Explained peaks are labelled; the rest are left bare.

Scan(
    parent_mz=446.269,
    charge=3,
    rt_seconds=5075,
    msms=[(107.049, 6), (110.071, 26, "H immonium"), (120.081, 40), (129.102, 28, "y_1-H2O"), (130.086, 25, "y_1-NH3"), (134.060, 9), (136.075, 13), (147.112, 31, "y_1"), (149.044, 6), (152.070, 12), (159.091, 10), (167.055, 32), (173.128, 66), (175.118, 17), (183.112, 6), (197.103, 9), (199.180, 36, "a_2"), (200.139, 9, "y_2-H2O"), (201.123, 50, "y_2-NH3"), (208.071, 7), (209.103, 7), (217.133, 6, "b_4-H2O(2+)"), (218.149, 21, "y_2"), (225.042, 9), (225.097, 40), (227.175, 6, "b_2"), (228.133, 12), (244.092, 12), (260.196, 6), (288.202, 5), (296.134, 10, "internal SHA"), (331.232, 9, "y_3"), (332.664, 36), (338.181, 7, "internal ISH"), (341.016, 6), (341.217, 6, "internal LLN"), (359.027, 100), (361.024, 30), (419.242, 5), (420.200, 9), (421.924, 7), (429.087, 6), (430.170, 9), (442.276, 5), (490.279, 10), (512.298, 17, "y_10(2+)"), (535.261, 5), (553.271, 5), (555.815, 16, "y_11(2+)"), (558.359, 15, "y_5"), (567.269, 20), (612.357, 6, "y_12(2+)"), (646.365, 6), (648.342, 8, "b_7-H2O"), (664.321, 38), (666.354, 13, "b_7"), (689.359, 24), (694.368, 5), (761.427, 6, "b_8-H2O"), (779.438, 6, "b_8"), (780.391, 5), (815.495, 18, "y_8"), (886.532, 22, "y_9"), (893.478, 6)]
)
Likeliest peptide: LISHAGSLLNLAK (very high, 99%)
PTMs: none; Formula: C60H105N17O17; Matched intensity: 37%; From protein: Nucleolar protein 58 (NOP58, A0A671Z2C6); Protein's organism: Sparus aurata

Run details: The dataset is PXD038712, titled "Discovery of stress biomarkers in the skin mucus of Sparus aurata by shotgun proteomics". The sample was prepared from Sparus aurata. Recorded for this sample: material: skin mucus; treatment: hypoxia. The proteins had been digested by trypsin. Mass spectrometer used: Q Exactive.